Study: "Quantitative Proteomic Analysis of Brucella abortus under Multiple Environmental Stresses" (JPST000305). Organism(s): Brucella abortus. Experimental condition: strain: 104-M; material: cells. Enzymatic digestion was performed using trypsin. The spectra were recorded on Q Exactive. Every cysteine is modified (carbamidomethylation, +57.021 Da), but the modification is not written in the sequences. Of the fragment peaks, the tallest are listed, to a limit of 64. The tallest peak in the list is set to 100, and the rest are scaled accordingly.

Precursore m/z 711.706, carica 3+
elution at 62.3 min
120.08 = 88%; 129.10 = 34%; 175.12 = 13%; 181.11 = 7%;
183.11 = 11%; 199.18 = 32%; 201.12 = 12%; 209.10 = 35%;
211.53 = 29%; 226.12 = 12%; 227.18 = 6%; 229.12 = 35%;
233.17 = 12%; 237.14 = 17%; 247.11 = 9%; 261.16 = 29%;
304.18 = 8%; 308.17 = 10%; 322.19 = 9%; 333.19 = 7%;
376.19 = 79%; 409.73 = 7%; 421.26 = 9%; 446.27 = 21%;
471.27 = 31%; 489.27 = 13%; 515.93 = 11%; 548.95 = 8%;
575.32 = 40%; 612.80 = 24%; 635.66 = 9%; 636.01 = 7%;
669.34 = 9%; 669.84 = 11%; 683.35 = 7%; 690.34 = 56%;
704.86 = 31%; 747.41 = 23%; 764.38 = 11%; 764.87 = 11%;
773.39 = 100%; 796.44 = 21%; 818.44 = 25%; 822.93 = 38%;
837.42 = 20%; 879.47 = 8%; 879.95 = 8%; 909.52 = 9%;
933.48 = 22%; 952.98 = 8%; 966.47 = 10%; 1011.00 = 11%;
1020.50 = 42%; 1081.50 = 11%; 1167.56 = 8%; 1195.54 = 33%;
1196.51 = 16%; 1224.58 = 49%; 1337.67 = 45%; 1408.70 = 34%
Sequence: LDFLVHAIGFSDKDELTGR [0.99]
Elemental formula: C96H149N25O30; Calculated monoisotopic mass: 2132.0902 Da; Protein's organism: Brucella abortus; Order not shown by the fragments: L1-D2, T17-G18
Fragment ions: 120.08: immonium F; 175.12: y1; 181.11: internal-HA-CO; 201.12: a2; 209.10: internal-HA; 229.12: b2; 233.17: internal-FL-CO; 237.14: internal-VH; 261.16: internal-FL; 308.17: internal-VHA; 322.19: internal-HAI; 333.19: y3; 376.19: b3; 409.73: y7++; 421.26: internal-LVHA; 446.27: y4; 471.27: b4-H2O; 489.27: b4; 575.32: y5; 612.80: y11++; 635.66: y17+++; 669.34: y12++; 669.84: y12++ isotope; 690.34: y6; 704.86: y13++; 764.38: y14-H2O++; 764.87: y14-NH3++; 773.39: y14++; 796.44: b7; 818.44: y7; 822.93: y15++; 879.47: y16++; 909.52: b8; 933.48: y8; 1020.50: y9; 1167.56: y10; 1224.58: y11; 1337.67: y12; 1408.70: y13